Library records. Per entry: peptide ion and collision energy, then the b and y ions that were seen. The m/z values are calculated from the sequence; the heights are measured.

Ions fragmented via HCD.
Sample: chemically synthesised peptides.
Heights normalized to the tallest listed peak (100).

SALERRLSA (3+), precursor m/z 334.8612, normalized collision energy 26
159.0764 <7%> b2
177.0870 <2%> y2
301.6903 <10%> y5 2+
357.2063 <1%> b6 2+
366.2116 <7%> y6 2+
413.7483 <2%> b7 2+
422.7536 <100%> y7 2+
446.2722 <1%> y4
458.2722 <66%> y8 2+

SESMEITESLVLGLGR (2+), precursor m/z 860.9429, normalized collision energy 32
175.1190 <6%> y1
217.0819 <17%> b2
232.1404 <13%> y2
304.1139 <25%> b3
345.2245 <4%> y3
402.2459 <22%> y4
435.1544 <3%> b4
515.3300 <27%> y5
564.1970 <13%> b5
614.3984 <29%> y6
677.2811 <2%> b6
727.4825 <21%> y7
778.3287 <3%> b7
814.5145 <41%> y8
907.3713 <1%> b8
943.5571 <30%> y9
1044.6047 <100%> y10
1157.6888 <49%> y11
1286.7314 <31%> y12
1417.7720 <7%> y13
1504.8040 <9%> y14

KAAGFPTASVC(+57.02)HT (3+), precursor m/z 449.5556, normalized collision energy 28
110.0708 <12%> imm. H
120.0655 <3%> y1
200.1394 <2%> b2
257.1244 <26%> y2
258.6154 <3%> y4 2+
271.1765 <3%> b3
286.6632 <4%> b6 2+
302.1314 <5%> y5 2+
337.1870 <5%> b7 2+
337.6500 <2%> y6 2+
417.1551 <35%> y3
436.7002 <10%> y8 2+
475.2664 <100%> b5
516.2235 <16%> y4
572.3191 <2%> b6
603.2555 <46%> y5
673.3668 <11%> b7
674.2927 <32%> y6
744.4039 <5%> b8
775.3403 <11%> y7
831.4359 <2%> b9

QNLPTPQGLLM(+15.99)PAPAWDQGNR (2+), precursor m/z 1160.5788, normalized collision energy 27
175.1190 <6%> y1
243.1088 <16%> b2
289.1619 <2%> y2
346.1833 <7%> y3
356.1928 <21%> b3
474.2419 <21%> y4
554.2933 <10%> b5
589.2689 <13%> y5
775.3482 <10%> y6
846.3853 <2%> y7
883.9358 <71%> y16 2+
934.4596 <2%> y17 2+
943.4380 <58%> y8
949.5101 <5%> b9
982.9860 <89%> y18 2+
1014.4752 <6%> y9
1039.5281 <31%> y19 2+
1062.5942 <7%> b10
1111.5280 <100%> y10
1209.6296 <11%> b11
1258.5634 <33%> y11
1371.6473 <20%> y12
1377.7195 <6%> b13
1484.7314 <3%> y13
1541.7529 <16%> y14
1766.8643 <27%> y16
1964.9647 <12%> y18

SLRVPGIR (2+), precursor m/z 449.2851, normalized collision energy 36
175.1190 <68%> y1
201.1234 <27%> b2
221.6423 <1%> y4 2+
271.1765 <4%> y5 2+
305.6872 <1%> b6 2+
345.2245 <6%> y3
349.2270 <6%> y6 2+
357.2245 <35%> b3
405.7690 <1%> y7 2+
442.2773 <100%> y4
456.2929 <14%> b4
541.3456 <42%> y5
610.3671 <66%> b6
723.4512 <15%> b7

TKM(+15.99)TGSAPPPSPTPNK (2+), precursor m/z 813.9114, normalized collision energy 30
230.1499 <20%> b2
358.2085 <18%> y3
377.1853 <8%> b3
478.2330 <3%> b4
556.3090 <11%> y5
622.2865 <3%> b6
693.3236 <29%> b7
699.3401 <3%> y14 2+
740.3937 <9%> y7
763.3876 <3%> y15 2+
790.3763 <3%> b8
837.4465 <16%> y8
934.4993 <100%> y9
1005.5364 <17%> y10
1092.5684 <9%> y11
1149.5898 <12%> y12
1250.6376 <19%> y13
1269.6144 <7%> b13
1397.6730 <12%> y14